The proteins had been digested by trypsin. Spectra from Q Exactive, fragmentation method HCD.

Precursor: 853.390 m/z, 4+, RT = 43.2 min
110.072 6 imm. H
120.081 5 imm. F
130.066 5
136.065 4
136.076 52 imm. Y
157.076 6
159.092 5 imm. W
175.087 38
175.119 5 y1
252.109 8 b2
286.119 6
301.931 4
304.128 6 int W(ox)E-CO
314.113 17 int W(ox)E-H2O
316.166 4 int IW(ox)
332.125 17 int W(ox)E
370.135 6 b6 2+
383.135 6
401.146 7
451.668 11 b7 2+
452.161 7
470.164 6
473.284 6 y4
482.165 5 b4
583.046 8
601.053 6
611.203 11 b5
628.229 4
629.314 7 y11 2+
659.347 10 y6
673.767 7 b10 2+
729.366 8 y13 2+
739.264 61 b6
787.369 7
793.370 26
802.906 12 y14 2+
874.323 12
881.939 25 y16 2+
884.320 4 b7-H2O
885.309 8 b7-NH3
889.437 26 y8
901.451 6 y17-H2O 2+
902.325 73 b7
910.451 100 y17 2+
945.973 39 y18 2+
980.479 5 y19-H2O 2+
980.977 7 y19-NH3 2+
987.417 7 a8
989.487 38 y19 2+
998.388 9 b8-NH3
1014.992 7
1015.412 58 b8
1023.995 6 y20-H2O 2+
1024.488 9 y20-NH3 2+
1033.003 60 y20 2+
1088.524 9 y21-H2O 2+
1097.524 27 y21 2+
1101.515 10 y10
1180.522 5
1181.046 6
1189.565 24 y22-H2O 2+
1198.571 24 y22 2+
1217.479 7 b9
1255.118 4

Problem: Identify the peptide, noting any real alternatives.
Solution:
- HNDDEQYIW(ox)ESSAGGTFSIRPDTEGEQLGR | 90%

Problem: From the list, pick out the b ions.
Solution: b2, b4, b5, b6, b7, b8, b9 and b10.

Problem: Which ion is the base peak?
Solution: At m/z 910.451: y17 2+, corresponding to the last 17 residues (GGTFSIRPDTEGEQLGR), charge 2+.

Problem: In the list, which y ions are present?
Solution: y1, y4, y6, y8, y10, y11, y13, y14, y16, y17, y18, y19, y20, y21 and y22.

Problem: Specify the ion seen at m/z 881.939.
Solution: The peak at m/z 881.939 is assigned to y16 2+, which represents the last 16 residues (GTFSIRPDTEGEQLGR), charge 2+.